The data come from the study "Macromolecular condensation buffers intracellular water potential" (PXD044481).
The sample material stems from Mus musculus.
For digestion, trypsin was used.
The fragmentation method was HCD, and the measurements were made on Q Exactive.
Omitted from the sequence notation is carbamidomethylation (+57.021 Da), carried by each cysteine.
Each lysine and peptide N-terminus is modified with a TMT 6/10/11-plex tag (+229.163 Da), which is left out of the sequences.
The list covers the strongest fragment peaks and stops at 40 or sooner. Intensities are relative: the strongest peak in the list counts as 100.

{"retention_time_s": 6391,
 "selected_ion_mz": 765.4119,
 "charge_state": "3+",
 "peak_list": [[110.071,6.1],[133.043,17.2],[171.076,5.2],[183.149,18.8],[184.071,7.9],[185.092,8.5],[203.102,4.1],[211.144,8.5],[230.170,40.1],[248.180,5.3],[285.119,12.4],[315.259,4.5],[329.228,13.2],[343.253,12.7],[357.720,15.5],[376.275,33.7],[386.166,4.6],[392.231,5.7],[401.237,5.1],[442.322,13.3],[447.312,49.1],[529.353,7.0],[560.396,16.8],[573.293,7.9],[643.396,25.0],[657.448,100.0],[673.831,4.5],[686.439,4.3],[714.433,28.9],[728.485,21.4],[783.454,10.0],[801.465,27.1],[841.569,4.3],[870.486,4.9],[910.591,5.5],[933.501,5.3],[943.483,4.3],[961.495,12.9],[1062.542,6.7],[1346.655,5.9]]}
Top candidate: IVSNASCTTNCLSPLAK
P(correct): 0.99
Modifications: only the fixed ones
Theoretical neutral mass: 2293.2176 Da
Intensity explained: 79%
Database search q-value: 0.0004
Neutral mass: 2293.214 Da
Annotated peaks: 133.043 imm C(cam), 183.149 internal PL-CO, 185.092 internal SP, 203.102 internal TT, 211.144 internal PL, 230.170 whole tag, 315.259 a1, 329.228 y4²⁺, 343.253 b1, 376.275 y1, 442.322 b2, 447.312 y2, 529.353 b3, 560.396 y3, 643.396 b4, 657.448 y4, 686.439 a5, 714.433 b5, 783.454 b6-H2O, 801.465 b6, 933.501 a7, 943.483 b7-H2O, 961.495 b7, 1062.542 b8